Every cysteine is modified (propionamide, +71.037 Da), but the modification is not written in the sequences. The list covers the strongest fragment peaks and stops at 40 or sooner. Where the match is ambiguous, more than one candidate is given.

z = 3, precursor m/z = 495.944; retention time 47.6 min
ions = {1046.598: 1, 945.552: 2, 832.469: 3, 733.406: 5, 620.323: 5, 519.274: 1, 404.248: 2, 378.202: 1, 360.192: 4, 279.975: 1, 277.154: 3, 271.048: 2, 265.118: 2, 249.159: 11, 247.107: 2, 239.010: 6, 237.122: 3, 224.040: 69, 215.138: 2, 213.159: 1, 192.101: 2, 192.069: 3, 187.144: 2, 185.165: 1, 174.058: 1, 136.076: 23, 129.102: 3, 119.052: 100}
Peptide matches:
  YLYTLVITDKEK: 99%
Matched intensity: 24%
Cleavages seen: 8 of 11
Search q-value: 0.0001
From protein: Large ribosomal subunit protein eL38 (Rpl38, Q9JJI8)
Neutral mass: 1484.810 Da
Residues the ladder does not order: Y1-L2, K10-K12
Matched peaks:
y1-H2O	129.102
imm. Y	136.076
a2	249.159
b2	277.154
internal LYT-H2O	360.192
internal LYT	378.202
y3	404.248
y4	519.274
y5	620.323
y6	733.406
y7	832.469
y8	945.552
y9	1046.598

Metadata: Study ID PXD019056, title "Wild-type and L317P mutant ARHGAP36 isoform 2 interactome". The material is from Mus musculus. Conditions of this sample: strain: NIH-3T3; material: fibroblast cells; treatment: retroviral transduction of ARHGAP36-LAP; time: 24 hours after transduction; medium: DMEM with 10% calf serum; extract: LAP tandem affinity purification (anti-GFP and S-protein beads), on-bead digest. Digested with trypsin.